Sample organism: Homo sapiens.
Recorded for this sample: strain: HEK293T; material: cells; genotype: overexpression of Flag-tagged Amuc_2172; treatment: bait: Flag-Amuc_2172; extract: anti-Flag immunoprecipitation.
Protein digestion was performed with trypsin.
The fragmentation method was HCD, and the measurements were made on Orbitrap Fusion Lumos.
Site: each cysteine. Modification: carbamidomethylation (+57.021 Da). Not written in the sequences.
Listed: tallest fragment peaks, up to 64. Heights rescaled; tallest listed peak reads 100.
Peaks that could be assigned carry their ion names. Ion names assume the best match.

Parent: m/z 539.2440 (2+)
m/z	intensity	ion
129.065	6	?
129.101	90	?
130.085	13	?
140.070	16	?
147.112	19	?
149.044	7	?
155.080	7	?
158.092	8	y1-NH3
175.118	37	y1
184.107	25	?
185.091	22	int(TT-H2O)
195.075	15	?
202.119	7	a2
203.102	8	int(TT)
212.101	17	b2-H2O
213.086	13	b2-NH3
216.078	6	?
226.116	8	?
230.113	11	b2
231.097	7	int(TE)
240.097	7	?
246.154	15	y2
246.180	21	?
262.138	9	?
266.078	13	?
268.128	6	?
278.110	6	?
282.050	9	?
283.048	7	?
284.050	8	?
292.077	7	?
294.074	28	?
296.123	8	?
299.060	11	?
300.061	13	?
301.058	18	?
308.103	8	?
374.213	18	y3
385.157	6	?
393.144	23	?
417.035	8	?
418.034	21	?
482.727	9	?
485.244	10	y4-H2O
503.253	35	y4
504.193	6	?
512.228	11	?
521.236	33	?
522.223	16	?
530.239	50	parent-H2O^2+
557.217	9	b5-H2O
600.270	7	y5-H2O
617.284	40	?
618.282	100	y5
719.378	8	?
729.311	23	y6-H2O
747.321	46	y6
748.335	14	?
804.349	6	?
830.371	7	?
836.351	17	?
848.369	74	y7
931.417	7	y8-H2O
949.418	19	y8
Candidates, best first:
* QTTEDEQAR | high, 99%
Protein: Poly(ADP-ribose) glycohydrolase (PARG, Q86W56)
Residues: 221-229
Stretches of unproven order: none